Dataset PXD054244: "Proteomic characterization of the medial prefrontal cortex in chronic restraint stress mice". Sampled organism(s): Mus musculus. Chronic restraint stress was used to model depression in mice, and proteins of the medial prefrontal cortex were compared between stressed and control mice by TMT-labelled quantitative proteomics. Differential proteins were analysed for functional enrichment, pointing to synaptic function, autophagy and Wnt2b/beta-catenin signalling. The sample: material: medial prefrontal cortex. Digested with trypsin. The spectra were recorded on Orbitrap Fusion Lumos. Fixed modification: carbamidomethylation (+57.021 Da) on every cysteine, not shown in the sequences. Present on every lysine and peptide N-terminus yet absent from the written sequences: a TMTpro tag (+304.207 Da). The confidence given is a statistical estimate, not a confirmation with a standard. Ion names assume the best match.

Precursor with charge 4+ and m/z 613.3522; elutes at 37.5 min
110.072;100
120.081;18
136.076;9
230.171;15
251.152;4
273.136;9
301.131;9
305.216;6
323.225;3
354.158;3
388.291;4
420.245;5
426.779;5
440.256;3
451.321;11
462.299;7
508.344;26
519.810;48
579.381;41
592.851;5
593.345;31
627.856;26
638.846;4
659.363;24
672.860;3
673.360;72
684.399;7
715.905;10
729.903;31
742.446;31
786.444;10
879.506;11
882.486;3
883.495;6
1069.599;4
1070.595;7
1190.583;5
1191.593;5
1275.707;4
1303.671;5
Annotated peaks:
imm(H): 110.072
imm(F): 120.081
imm(Y): 136.076
int(IH): 251.152
int(HY-28): 273.136
int(HY): 301.131
intact tag: 305.216
b1: 420.245
b2^2+: 426.779
y5^2+: 440.256
y1: 451.321
b3^2+: 462.299
y2: 508.344
b4^2+: 519.810
y3: 579.381
b5^2+: 593.345
b6^2+: 673.360
b7^2+: 729.903
y4: 742.446
b8^2+: 786.444
y5: 879.506
Peptide call: DKADFCIIHYAGK (confident)
Chemical formula: C93[13C]21H179N21[15N]6O29S; Theoretical neutral mass: 2449.3609 Da; Error: +7.6 ppm; Backbone bonds with an ion: 12 of 12; Observed mass: 2449.380 Da; Order not fixed by the main ion series: none